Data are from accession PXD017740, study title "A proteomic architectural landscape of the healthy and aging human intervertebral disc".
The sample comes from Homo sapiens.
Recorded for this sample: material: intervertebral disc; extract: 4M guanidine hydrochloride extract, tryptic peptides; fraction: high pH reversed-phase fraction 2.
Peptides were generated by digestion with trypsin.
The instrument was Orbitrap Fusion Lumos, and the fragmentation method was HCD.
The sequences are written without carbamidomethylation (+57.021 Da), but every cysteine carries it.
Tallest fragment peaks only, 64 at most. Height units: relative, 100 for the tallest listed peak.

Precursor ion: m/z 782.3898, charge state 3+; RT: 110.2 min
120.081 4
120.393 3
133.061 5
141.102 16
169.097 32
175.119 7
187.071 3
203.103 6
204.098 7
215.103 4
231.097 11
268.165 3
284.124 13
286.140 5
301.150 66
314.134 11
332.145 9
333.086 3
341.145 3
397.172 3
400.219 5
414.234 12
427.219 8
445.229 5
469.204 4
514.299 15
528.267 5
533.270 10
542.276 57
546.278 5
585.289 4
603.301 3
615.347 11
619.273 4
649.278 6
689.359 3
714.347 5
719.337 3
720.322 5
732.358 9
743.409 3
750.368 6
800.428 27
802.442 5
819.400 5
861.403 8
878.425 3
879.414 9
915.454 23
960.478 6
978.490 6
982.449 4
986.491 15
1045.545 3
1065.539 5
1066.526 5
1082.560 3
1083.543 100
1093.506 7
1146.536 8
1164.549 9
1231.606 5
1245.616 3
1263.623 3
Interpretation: TETITGFQVDAVPAN(deam)GQTPIQ(deam)R
Probability: 0.99
Elemental formula: C101H161N27O37 | Precursor mass error: -3.0 ppm | Matched intensity: 71% | Backbone bonds with an ion: 15 of 21 | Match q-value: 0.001 | Measured neutral mass: 2344.148 Da | Residues whose order the peaks leave open: T1-E2, V9-V12, P19-Q21
Annotation: 120.081 imm(F), 141.102 internal PA-CO, 169.097 internal PA, 175.119 y1, 187.071 internal DA, 203.103 a2, 215.103 internal VD, 231.097 b2, 268.165 internal AVP, 284.124 internal PAN(deam), 286.140 internal VDA, 314.134 b3-H2O, 332.145 b3, 341.145 internal PAN(deam)G, 400.219 y3-NH3, 427.219 b4-H2O, 445.229 b4, 469.204 internal PAN(deam)GQ, 514.299 y4, 528.267 b5-H2O, 533.270 y10-H2O(2+), 542.276 y10(2+), 546.278 b5, 585.289 b6-H2O, 603.301 b6, 615.347 y5, 732.358 b7-H2O, 743.409 y6, 750.368 b7, 800.428 y7, 861.403 b8-NH3, 878.425 b8, 915.454 y8, 986.491 y9, 1065.539 y10-H2O, 1066.526 y10-NH3, 1083.543 y10, 1146.536 b11-NH3